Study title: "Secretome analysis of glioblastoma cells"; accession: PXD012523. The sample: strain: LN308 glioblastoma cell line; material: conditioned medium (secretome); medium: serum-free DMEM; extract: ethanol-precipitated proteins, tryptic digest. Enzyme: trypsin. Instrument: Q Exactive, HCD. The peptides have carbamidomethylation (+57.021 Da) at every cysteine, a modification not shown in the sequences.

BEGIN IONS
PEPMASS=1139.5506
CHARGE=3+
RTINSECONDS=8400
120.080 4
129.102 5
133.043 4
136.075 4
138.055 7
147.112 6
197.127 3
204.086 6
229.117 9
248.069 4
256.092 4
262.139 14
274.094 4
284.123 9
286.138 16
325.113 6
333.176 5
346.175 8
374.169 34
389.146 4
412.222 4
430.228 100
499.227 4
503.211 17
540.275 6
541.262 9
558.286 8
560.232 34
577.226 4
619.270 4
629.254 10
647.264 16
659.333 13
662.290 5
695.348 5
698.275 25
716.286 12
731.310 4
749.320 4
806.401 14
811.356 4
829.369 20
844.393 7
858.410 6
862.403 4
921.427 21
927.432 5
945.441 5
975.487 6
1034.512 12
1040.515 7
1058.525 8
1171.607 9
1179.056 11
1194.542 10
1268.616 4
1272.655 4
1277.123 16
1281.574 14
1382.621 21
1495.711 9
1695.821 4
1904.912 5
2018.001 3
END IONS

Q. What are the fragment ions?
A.
y4: 430.23
b3-NH3: 374.17
b5-NH3: 560.23
y12: 1382.62
y8: 921.43
b4-NH3: 503.21
y22²⁺: 1277.12
int(VEG): 286.14
b6-NH3: 647.26
y7: 806.40
y11: 1281.57
y2: 262.14
y6: 659.33
y9: 1034.51
y20²⁺: 1179.06
y10: 1194.54
y5-NH3: 541.26
y13: 1495.71
int(VE): 229.12
int(PAD): 284.12
y5: 558.29
y1: 147.11
y5-H2O: 540.28
y1-H2O: 129.10
int(PTHYY): 662.29
y3: 333.18
int(PVPTHY): 695.35
b17-NH3: 1904.91
y4-H2O: 412.22
int(CLD): 389.15
Imm-C(cam): 133.04
int(SC): 248.07
int(PTHY): 499.23
int(PTHYYS): 749.32
y15: 1695.82
Imm-F: 120.08
Imm-Y: 136.08
int(PV): 197.13

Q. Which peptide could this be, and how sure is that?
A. QYVEGSSIPVPTHYYSIITSCLDFTQPADK
P(correct): 99%

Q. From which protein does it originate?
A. Autotaxin (ENPP2, Q13822), residues 755 to 784.

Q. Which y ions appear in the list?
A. y1, y2, y3, y4, y5, y6, y7, y8, y9, y10, y11, y12, y13, y15, y20 and y22.